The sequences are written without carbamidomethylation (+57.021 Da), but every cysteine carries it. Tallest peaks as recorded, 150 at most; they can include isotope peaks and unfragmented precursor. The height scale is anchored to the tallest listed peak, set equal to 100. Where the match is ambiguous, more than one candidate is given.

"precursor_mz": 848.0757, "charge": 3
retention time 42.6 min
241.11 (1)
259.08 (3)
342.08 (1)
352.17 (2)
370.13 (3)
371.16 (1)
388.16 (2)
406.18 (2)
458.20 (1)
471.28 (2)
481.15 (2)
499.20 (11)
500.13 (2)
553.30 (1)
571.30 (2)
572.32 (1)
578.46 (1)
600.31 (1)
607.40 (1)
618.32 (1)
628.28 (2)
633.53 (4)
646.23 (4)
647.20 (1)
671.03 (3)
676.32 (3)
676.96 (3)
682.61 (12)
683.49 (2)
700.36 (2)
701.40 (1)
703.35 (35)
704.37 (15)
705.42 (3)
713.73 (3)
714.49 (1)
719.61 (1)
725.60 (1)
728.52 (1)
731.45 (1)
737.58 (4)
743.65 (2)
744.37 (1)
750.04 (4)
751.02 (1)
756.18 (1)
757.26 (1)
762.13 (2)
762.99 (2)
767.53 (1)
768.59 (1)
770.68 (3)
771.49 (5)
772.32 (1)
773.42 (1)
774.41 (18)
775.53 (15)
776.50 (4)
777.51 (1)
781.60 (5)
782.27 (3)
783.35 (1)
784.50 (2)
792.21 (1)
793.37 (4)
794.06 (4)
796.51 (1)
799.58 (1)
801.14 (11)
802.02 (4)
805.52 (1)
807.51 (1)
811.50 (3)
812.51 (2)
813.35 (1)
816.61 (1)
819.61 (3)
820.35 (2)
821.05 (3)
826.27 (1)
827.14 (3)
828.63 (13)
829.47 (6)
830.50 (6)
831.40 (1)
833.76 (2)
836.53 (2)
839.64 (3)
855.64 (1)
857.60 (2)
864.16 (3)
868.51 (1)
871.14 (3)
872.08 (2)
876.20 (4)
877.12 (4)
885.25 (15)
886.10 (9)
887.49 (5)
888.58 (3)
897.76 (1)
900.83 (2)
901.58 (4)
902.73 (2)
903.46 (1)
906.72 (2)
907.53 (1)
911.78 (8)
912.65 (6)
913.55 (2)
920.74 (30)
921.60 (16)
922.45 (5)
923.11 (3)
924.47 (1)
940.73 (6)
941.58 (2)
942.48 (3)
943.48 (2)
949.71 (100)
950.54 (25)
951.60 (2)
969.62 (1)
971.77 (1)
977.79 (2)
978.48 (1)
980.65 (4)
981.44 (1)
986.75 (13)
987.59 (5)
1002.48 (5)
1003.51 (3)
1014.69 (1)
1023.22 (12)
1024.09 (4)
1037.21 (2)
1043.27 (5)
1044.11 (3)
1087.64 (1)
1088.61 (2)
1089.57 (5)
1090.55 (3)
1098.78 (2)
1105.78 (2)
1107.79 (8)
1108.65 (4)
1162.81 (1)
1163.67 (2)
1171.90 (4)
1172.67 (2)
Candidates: {"SLQELEELNM[Oxidation]HLSDIAPNDTTR": "99%"}
PTMs: oxidation on M10 | Calculated monoisotopic mass: 2541.2017 Da | Explained intensity: 29%
Assigned peaks: y6 703.35, y7 774.41, y8 887.49, y9 1002.48, y10 1089.57, y14^2+ 801.14, y15^2+ 857.60, y17^2+ 986.75, y19^2+ 1107.79, b5 571.30, b6 700.36, b8 942.48, b14^2+ 828.63, b15^2+ 885.25, b16^2+ 920.74, b5 M+1 572.32, y6 M+1 704.37, y8 M+1 888.58, b8 M+1 943.48, y9 M+1 1003.51, y10 M+1 1090.55

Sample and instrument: Recorded for this sample: run type: standard; material: synthetic tryptic peptide pool. Mass spectrometer: Orbitrap Fusion ETD. Fragmentation method: CID. Fragment m/z values are accurate only to about 0.5. These are synthetic peptides, not a digest.